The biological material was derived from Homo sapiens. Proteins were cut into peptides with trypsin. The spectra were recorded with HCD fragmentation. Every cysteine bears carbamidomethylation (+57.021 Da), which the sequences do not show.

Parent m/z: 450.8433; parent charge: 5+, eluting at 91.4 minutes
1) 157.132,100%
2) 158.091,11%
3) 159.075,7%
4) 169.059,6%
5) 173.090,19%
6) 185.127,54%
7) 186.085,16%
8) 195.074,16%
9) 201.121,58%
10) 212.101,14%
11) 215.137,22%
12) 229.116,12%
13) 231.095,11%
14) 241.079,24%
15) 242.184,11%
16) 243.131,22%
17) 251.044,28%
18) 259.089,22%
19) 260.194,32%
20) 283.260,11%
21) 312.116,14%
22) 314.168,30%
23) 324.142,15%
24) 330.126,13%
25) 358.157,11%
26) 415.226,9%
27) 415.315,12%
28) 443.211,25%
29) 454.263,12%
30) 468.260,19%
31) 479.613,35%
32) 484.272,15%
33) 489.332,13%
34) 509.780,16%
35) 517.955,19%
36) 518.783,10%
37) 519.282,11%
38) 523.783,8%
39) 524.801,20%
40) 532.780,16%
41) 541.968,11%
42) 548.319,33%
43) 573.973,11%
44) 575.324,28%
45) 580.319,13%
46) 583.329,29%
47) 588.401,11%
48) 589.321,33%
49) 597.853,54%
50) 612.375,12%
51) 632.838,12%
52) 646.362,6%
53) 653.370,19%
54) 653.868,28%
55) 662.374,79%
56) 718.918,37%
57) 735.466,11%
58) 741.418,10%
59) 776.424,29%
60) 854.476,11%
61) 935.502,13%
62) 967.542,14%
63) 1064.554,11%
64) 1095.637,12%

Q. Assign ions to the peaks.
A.
m/z 260.194: y2+ +LK
m/z 583.329: y4+ +WH
m/z 967.542: y7+ +IRD
m/z 484.272: y7++
m/z 1095.637: y8+ +K
m/z 548.319: y8++
m/z 597.853: y9++ +V
m/z 662.374: y10++ +E
m/z 718.918: y11++ +L
m/z 479.613: y11+++
m/z 776.424: y12++ +D
m/z 517.955: y12+++
m/z 185.127: b2+ +AL
m/z 314.168: b3+ +E
m/z 443.211: b4+ +E
m/z 242.184: y2-H2O+
m/z 653.370: y10-H2O++
m/z 653.868: y10-NH3++
m/z 157.132: a2+
m/z 158.091: int(AN-CO)
m/z 186.085: int(AN)
m/z 201.121: int(DL-CO)
m/z 215.137: int(LE-CO)
m/z 229.116: int(DL)
m/z 231.095: int(EE-CO)
m/z 241.079: int(EE-H2O)
m/z 243.131: int(LE)
m/z 259.089: int(EE)
m/z 312.116: int(EEA-H2O)
m/z 324.142: int(WH)
m/z 330.126: int(EEA)
m/z 358.157: int(DLE)

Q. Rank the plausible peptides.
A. ALEEANADLEVKIRDWHLK, probability 99%

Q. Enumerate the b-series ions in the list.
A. b2, b3 and b4.